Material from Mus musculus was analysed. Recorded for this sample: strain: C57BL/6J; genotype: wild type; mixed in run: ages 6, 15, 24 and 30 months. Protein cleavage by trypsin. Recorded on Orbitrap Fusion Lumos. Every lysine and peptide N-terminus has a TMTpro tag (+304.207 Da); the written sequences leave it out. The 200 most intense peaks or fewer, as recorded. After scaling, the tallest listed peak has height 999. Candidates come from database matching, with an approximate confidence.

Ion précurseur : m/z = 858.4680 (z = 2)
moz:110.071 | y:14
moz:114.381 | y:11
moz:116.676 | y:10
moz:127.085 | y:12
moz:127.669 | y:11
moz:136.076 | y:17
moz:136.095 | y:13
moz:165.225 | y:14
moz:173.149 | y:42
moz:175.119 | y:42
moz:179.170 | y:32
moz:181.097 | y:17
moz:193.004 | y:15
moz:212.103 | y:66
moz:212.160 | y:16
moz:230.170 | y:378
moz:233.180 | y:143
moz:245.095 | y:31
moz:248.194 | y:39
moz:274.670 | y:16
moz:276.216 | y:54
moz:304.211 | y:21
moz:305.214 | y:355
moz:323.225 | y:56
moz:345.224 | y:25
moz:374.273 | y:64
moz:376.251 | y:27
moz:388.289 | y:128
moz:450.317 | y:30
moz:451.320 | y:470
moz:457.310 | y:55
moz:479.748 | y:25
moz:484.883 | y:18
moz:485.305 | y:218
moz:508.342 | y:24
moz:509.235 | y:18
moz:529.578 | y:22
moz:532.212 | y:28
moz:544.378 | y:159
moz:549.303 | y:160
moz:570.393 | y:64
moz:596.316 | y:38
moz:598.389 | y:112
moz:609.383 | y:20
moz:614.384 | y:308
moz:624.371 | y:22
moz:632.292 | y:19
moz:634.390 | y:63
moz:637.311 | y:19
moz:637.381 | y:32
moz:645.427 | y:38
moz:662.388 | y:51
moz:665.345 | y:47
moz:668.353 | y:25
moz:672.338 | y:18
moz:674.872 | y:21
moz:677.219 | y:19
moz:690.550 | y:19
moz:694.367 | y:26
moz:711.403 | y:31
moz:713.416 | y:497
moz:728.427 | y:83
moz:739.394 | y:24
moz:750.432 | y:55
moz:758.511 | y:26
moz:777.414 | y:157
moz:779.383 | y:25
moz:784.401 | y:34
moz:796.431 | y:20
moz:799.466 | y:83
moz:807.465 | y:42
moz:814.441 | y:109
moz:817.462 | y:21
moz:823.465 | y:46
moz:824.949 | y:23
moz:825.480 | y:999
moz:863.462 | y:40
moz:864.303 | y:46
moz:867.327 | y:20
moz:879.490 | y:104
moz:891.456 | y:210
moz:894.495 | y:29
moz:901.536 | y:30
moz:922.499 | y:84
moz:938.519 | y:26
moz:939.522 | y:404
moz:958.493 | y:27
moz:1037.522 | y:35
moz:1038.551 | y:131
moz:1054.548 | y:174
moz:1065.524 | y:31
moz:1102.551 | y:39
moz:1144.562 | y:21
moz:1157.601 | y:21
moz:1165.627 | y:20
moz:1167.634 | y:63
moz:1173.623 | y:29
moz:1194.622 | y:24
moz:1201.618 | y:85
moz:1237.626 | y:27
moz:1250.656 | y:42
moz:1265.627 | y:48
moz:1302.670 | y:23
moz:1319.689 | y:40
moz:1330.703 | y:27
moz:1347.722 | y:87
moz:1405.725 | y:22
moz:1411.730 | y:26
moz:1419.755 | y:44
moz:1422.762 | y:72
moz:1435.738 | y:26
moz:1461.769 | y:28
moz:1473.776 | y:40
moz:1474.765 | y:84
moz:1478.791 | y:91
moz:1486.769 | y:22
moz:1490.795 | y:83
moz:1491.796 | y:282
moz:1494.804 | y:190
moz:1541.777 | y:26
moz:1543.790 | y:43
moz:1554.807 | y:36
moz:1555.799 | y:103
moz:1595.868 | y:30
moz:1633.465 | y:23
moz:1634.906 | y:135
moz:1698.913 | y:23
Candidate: PM[+15.9949]IDNPNYK
Estimated probability: 80%
Alternative assignments: P[+15.9949]MIDNPNYK 20%
From protein: Calnexin (Canx, P35564) | Position in protein: 373-381 | Organism: Mus musculus | Neutral mass: 1714.921 Da
Interpreted peaks, taking the likeliest candidate:
y(1) +K: 451.320
y(2) +Y: 614.384
y(3) +N: 728.427
y(4) +P: 825.480
y(5) +N: 939.522
y(6) +D: 1054.548
y(7) +I: 1167.634
b(2) +PM[+15.9949]: 549.303
b(3) +I: 662.388
b(4) +D: 777.414
b(5) +N: 891.456
b(7) +PN: 1102.551
b(8) +Y: 1265.627
y(3)-NH3: 711.403
y(4)-H2O: 807.465
y(5)-NH3: 922.499
y(6)-NH3: 1037.522
b(2)-CH4SO: 485.305
b(3)-CH4SO: 598.389
b(4)-CH4SO: 713.416
b(7)-CH4SO: 1038.551
b(8)-CH4SO: 1201.618
a(1): 374.273
a(3): 634.390
a(5): 863.462
a(8): 1237.626
imm(Y): 136.076
tag ion: 305.214